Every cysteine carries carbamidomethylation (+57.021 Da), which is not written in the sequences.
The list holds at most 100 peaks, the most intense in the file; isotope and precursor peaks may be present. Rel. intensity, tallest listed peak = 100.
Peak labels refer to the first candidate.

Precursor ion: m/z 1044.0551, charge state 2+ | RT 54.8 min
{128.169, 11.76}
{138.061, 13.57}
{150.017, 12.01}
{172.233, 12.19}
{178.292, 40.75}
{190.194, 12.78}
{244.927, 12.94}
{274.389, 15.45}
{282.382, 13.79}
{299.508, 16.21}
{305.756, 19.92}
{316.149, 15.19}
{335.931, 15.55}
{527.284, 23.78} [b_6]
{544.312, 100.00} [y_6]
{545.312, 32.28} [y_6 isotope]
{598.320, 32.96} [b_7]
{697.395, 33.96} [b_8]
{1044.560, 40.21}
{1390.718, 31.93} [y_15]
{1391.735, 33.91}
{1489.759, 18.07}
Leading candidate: AELAAAAVGSSTTSINVPAAASK
Certainty: about even, 60%
Not ruled out: another sequence or form - about even, 40%
Precursor neutral mass: 2086.096 Da

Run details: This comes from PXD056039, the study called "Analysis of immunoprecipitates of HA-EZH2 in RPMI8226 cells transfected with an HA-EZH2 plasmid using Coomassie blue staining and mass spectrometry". The biological source of the sample is Homo sapiens. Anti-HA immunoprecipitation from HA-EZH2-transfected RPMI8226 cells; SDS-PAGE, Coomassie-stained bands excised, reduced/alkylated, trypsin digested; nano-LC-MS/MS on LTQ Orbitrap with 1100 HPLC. Conditions of this sample: strain: RPMI8226; material: myeloma cell line immunoprecipitate; genotype: transfected with HA-EZH2 plasmid; treatment: anti-HA immunoprecipitation (bait HA-EZH2); extract: anti-HA immunoprecipitate, SDS-PAGE gel band, trypsin digest. Digested with trypsin. Spectra from LTQ Orbitrap, fragmentation method HCD.